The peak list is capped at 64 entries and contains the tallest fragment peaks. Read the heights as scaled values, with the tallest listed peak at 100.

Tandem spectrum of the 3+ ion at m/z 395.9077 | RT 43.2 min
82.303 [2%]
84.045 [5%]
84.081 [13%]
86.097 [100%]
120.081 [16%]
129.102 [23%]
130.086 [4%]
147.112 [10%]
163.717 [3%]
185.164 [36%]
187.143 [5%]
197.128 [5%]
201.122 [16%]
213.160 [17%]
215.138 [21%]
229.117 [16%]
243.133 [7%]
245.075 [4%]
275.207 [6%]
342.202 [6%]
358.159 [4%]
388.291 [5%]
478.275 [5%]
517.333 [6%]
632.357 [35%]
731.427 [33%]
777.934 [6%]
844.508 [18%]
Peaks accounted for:
y1+	147.112
y2+	275.207
y3+	388.291
y4+	517.333
y5+	632.357
y6+	731.427
y7+	844.508
b2+	213.160
b3+	342.202
y1-H2O+	129.102
y1-NH3+	130.086
y8-H2O++	478.275
a2+	185.164
VE-CO internal	201.122
EL-CO internal	215.138
VE internal	229.117
EL internal	243.133
DE internal	245.075
DEL internal	358.159
immonium E-H2O	84.045
immonium K-NH3	84.081
immonium L/I	86.097
Ranked matches:
1. IVELVDELKK | 99%
Modifications: none; Calculated monoisotopic mass: 1184.7016 Da; Backbone bonds with an ion: 8 of 9; Precursor neutral mass: 1184.701 Da; Order taken from the database: I1-V2

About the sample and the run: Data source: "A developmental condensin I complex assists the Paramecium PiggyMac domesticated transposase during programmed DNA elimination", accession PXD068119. The sample was prepared from Paramecium tetraurelia. Digestion: trypsin. Data were collected on timsTOF Pro 2.